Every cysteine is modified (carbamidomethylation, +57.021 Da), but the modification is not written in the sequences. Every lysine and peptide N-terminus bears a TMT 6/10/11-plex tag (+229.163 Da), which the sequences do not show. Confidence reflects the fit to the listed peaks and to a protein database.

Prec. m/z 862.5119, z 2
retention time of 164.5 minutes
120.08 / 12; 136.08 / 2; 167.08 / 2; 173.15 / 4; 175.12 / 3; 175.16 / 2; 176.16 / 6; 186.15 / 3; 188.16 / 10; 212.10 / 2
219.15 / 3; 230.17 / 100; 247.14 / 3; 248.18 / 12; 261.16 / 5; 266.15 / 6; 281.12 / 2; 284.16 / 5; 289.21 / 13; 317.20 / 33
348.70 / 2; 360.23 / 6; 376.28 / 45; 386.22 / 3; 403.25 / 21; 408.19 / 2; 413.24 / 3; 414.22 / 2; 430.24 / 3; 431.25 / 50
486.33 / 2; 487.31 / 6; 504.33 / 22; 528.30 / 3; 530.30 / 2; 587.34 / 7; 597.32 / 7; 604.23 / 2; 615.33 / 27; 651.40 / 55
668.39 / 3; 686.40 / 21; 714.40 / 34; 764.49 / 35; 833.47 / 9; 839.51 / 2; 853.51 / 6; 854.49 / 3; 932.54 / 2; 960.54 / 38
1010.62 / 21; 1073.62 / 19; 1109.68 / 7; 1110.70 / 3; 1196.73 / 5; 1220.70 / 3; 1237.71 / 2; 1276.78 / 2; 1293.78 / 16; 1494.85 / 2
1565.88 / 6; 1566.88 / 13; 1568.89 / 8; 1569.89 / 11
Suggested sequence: SNPSVFVIFQK, confident, 99%
PTMs: only the fixed ones | Precursor mass error: +1.0 ppm | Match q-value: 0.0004 | Species: Homo sapiens | Order not shown by the fragments: F6-V7
Fragment assignments: [(376.28, "y1"), (504.33, "y2"), (651.40, "y3"), (764.49, "y4"), (1010.62, "y6"), (1196.73, "y8"), (1293.78, "y9"), (317.20, "b1"), (431.25, "b2"), (528.30, "b3"), (615.33, "b4"), (714.40, "b5"), (960.54, "b7"), (1073.62, "b8"), (1220.70, "b9"), (486.33, "y2-H2O"), (487.31, "y2-NH3"), (413.24, "b2-H2O"), (414.22, "b2-NH3"), (597.32, "b4-H2O"), (289.21, "a1"), (403.25, "a2"), (587.34, "a4"), (686.40, "a5"), (932.54, "a7"), (853.51, "prec-H2O 2+"), (212.10, "internal NP"), (219.15, "internal VF-CO"), (247.14, "internal VF"), (261.16, "internal IF"), (266.15, "internal PSV-H2O"), (284.16, "internal PSV"), (360.23, "internal FVI"), (530.30, "internal PSVFV"), (120.08, "immonium F"), (230.17, "cleaved tag")]

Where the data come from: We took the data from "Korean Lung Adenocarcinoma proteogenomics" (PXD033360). The sample is from Homo sapiens. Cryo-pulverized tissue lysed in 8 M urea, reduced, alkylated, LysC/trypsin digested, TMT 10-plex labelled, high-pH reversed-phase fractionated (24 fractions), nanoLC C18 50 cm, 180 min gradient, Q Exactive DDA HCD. Sample details: material: lung tissue; clinical group: never-smoker lung adenocarcinoma without EGFR or ALK alteration; extract: tryptic peptides, high-pH reversed-phase fraction, global proteome; fraction: 2. The proteins had been digested by trypsin. Fragmentation was carried out by HCD, with Q Exactive as the instrument.